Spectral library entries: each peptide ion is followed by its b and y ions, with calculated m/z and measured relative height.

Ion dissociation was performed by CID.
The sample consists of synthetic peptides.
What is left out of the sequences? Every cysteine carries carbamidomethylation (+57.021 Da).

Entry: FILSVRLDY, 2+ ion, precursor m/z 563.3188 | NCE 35
182.0812, 33 (y1)
261.1598, 38 (b2)
297.1081, 2 (y2)
333.1845, 1 (y5 2+)
374.2438, 12 (b3)
376.7005, 1 (y6 2+)
410.1922, 5 (y3)
415.2683, 8 (b7 2+)
433.2425, 12 (y7 2+)
461.2758, 8 (b4)
472.7818, 72 (b8 2+)
489.7846, 5 (y8 2+)
665.3617, 19 (y5)
716.4454, 8 (b6)
752.3937, 44 (y6)
829.5294, 6 (b7)
865.4778, 100 (y7)
944.5564, 74 (b8)
978.5618, 2 (y8)

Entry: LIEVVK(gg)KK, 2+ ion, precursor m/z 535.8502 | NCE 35
227.1754, 34 (b2)
275.2078, 6 (y2)
308.7107, 1 (y4 2+)
356.2180, 23 (b3)
358.2449, 9 (y5 2+)
422.7662, 76 (y6 2+)
455.2864, 15 (b4)
462.7975, 2 (b7 2+)
479.3082, 47 (y7 2+)
517.3456, 40 (y3)
554.3548, 4 (b5)
616.4141, 49 (y4)
715.4825, 54 (y5)
796.4927, 9 (b6)
844.5251, 100 (y6)
924.5877, 7 (b7)
957.6091, 2 (y7)

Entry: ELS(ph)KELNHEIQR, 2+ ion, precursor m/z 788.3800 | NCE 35
243.1339, 2 (b2)
303.1775, 12 (y2)
390.6806, 2 (b6 2+)
398.7067, 2 (y6 2+)
410.1323, 2 (b3)
416.2616, 39 (y3)
447.7021, 2 (b7 2+)
455.2487, 2 (y7 2+)
516.2315, 5 (b8 2+)
519.7700, 4 (y8 2+)
538.2272, 1 (b4)
545.3042, 49 (y4)
580.7528, 2 (b9 2+)
583.8174, 100 (y9 2+)
637.2949, 2 (b10 2+)
667.2698, 31 (b5)
682.3631, 58 (y5)
701.3242, 11 (b11 2+)
723.8586, 19 (y11 2+)
796.4060, 43 (y6)
894.3969, 4 (b7)
909.4901, 42 (y7)
1031.4558, 2 (b8)
1038.5327, 39 (y8)
1160.4983, 2 (b9)
1166.6277, 6 (y9)
1273.5824, 3 (b10)
1401.6410, 6 (b11)

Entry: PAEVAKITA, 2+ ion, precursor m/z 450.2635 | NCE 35
169.0972, 41 (b2)
191.1026, 25 (y2)
298.1397, 49 (b3)
298.6738, 9 (b6 2+)
301.6972, 9 (y6 2+)
304.1867, 8 (y3)
355.2158, 13 (b7 2+)
397.2082, 76 (b4)
401.7371, 3 (y8 2+)
405.7396, 100 (b8 2+)
432.2816, 44 (y4)
468.2453, 35 (b5)
503.3188, 56 (y5)
596.3402, 19 (b6)
602.3872, 50 (y6)
709.4243, 36 (b7)
731.4298, 99 (y7)
802.4669, 27 (y8)
810.4720, 10 (b8)

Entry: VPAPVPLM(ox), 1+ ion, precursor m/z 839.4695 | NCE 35
268.1656, 2 (b3)
279.1373, 3 (y2)
365.2183, 16 (b4)
376.1901, 100 (y3)
464.2867, 72 (b5)
475.2585, 3 (y4)
561.3395, 2 (b6)
572.3112, 73 (y5)
643.3484, 17 (y6)
674.4236, 40 (b7)
740.4011, 15 (y7)

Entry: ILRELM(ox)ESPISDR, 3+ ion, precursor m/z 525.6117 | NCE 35
175.1190, 2 (y1)
227.1754, 1 (b2)
294.1610, 33 (y5 2+)
337.6770, 6 (y6 2+)
377.1779, 11 (y3)
383.2765, 1 (b3)
386.7229, 8 (b6 2+)
451.2442, 11 (b7 2+)
475.7160, 3 (y8 2+)
490.2620, 11 (y4)
494.7602, 64 (b8 2+)
543.2866, 2 (b9 2+)
587.3148, 100 (y5)
599.8287, 6 (b10 2+)
625.4032, 2 (b5)
674.3468, 6 (y6)
674.8299, 17 (y11 2+)
731.3719, 5 (y12 2+)
772.4386, 3 (b6)
803.3893, 7 (y7)
901.4811, 4 (b7)
988.5132, 16 (b8)